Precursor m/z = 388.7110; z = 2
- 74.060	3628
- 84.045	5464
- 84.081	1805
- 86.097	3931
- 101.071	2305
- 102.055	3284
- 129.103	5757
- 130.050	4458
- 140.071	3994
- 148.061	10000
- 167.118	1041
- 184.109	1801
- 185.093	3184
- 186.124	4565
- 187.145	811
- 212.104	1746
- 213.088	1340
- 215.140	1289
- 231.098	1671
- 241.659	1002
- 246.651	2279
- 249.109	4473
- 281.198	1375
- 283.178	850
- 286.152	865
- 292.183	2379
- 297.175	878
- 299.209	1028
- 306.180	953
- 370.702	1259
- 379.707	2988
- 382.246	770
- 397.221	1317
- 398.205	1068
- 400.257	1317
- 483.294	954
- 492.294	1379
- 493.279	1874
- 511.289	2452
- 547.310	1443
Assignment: QTGKLTE (confidence 0.98)
Modified residues: none
Chemical formula: C32H57N9O13
Calculated mass: 775.4076 Da
Precursor mass error: -0.2 ppm
Bond coverage: 3 of 6
Residues the ladder does not order: Q1-T2, G3-L5
Labelled peaks:
74.06: imm T
84.05: imm E-H2O
84.08: imm K-NH3
86.10: imm L/I
101.07: a1
102.06: imm E
130.05: y1-H2O
148.06: y1
186.12: internal GK
187.15: internal LT-CO
212.10: b2-H2O
213.09: b2-NH3
215.14: internal LT
231.10: y2-H2O
249.11: y2
299.21: internal GKL
306.18: b6-H2O^2+
379.71: prec-H2O^2+
397.22: b4-H2O
398.21: b4-NH3
400.26: internal TGKL
511.29: b5-NH3
547.31: y5

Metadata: The sample comes from Homo sapiens. HA/SBP-tagged ACAD10 affinity-purified from HepG2 lysate with anti-HA or streptavidin beads; S-Trap digestion with trypsin/LysC; nano-LC reversed-phase C18 gradient; Orbitrap Fusion Lumos DDA with HCD, Orbitrap MS1/MS2; Proteome Discoverer Sequest search. Experimental condition: material: cell lysate affinity pull-down; extract: anti-HA pull-down. Instrument and fragmentation method: Orbitrap Fusion Lumos, HCD.